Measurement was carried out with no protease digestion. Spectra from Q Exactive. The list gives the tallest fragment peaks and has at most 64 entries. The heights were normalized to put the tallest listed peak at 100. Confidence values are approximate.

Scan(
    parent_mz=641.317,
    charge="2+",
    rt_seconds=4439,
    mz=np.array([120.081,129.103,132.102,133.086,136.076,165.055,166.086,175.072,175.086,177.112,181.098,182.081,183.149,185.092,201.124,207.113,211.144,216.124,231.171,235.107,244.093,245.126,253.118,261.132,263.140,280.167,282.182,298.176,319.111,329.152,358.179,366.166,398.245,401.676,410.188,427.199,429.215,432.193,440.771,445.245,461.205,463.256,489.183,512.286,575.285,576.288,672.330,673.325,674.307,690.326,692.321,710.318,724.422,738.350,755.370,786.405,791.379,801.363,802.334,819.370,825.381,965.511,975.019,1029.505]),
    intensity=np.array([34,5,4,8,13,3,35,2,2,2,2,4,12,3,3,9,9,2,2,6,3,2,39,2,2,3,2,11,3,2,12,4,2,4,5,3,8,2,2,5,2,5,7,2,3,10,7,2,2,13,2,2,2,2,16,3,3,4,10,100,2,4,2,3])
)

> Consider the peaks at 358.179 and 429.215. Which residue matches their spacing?
The residue matching the gap of 71.036 is alanine (A), residue mass 71.037.

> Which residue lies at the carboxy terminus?
Phenylalanine, written F.

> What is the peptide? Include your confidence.
M[+15.9949]PIAFNEPLSF (0.99)

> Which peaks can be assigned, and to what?
819.370 = b7 | 253.118 = y2 | 166.086 = y1 | 120.081 = Imm-F | 755.370 = b7-CH4SO | 690.326 = b6 | 358.179 = b3 | 183.149 = int. PI-CO | 298.176 = int. PLS | 576.288 = b5 | 211.144 = int. PI | 429.215 = b4 | 672.330 = int. PIAFNE | 235.107 = y2-H2O | 445.245 = y4-H2O | 463.256 = y4 | 965.511 = b9-CH4SO | 801.363 = b7-H2O | 1029.505 = b9 | 244.093 = int. NE | 791.379 = a7 | 201.124 = int. LS | 280.167 = int. PLS-H2O | 512.286 = b5-CH4SO | 282.182 = int. PIA | 181.098 = b2-CH4SO

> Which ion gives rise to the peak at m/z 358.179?
You are looking at b3 at m/z 358.179, which corresponds to the first 3 residues (MPI), charge 1+.

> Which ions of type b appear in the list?
b3, b4, b5, b6, b7 and b9.

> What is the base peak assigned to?
Ion b7 is the peak at m/z 819.370: the first 7 residues (MPIAFNE), charge 1+.

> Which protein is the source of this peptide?
Oxysterol-binding protein-related protein 2 (OSBPL2, Q9H1P3), residues 93 to 103.